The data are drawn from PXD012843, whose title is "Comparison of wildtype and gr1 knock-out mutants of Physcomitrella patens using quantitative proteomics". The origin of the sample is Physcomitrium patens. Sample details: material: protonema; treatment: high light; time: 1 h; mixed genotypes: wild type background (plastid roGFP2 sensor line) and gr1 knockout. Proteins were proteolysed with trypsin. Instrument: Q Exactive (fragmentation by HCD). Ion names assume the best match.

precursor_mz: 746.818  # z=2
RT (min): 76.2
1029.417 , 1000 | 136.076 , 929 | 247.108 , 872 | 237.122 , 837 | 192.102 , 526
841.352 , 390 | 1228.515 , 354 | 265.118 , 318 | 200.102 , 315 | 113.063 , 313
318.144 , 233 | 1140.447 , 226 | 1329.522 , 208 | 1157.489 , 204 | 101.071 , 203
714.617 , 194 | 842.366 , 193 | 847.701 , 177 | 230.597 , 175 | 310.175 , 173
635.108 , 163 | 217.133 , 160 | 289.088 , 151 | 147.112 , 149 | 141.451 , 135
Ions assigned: 147.112 is y1+ +K, 310.175 is y2+ +Y, 841.352 is y7+, 1029.417 is y9+ +GM, 1157.489 is y10+ +Q, 1228.515 is y11+ +A, 265.118 is b2+ +YT, 1140.447 is y10-NH3+, 247.108 is b2-H2O+, 318.144 is b3-H2O+, 237.122 is a2+, 200.102 is AQ internal, 101.071 is imm(Q), 136.076 is imm(Y)
Interpretation: YTAQGMSEEDAYK
Certainty: almost certain, 99%
Runners-up: nothing close
Chemical formula: C63H93N15O25S
Calculated monoisotopic mass: 1491.6188 Da
Intensity explained: 72%
Cleavages seen: 6 of 12
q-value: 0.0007
Protein: Ketol-acid reductoisomerase, chloroplastic (LOC112296085, A9TQQ1)
Position in protein: 333-345
Organism: Physcomitrium patens